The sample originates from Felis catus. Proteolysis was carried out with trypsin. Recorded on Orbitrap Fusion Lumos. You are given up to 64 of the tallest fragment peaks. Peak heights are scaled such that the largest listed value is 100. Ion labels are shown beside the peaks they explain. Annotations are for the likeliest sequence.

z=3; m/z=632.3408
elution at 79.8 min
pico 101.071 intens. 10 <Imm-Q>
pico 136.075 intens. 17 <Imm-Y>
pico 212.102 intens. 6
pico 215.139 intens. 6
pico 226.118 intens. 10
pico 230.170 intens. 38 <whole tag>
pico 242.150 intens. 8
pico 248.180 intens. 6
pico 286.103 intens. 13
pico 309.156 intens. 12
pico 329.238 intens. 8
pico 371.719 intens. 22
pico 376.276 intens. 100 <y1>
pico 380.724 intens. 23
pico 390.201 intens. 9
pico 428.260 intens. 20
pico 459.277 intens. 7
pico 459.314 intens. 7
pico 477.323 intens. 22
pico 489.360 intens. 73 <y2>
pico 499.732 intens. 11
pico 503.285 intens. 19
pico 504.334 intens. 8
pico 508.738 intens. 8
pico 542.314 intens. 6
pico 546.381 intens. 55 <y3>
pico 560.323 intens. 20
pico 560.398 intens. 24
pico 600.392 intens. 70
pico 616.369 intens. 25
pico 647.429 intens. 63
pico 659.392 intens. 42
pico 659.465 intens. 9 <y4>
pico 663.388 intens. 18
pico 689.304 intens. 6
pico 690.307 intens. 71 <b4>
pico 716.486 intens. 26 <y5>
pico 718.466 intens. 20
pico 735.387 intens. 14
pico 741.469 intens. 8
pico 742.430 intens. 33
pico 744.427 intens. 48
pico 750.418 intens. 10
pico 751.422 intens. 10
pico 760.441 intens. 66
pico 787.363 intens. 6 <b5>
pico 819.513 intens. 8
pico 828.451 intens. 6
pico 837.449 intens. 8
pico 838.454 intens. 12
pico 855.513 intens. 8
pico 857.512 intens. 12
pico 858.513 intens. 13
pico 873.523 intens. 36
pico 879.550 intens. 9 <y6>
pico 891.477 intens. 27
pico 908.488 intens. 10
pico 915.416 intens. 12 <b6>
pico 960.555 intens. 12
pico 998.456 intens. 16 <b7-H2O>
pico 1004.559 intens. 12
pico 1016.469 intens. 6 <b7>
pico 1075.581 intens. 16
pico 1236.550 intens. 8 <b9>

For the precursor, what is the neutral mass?
A neutral mass of 1894.001 Da follows from (m/z − 1.00728) × 3.

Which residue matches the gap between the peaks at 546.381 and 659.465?
The spacing of 113.084 matches leucine or isoleucine (L/I), whose residue mass is 113.084.

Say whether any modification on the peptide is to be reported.
Yes, namely a TMT 6/10/11-plex tag on the N-terminus, carbamidomethylation on C3 and a TMT 6/10/11-plex tag on K13.

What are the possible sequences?
(tmt)-ANC(cam)DPQTYGIGLK(tmt) (99%)
Likely co-fragmented peptide: (tmt)-TQTVTISDTASALK(tmt), 3+, precursor 632.03. Ions: 459.277 b2 | 560.323 b3 | 560.398 y3 | 647.429 y4 | 659.392 b4 | 718.466 y5 | 760.441 b5 | 819.513 y6 | 873.523 b6 | 960.555 b7 | 1075.581 b8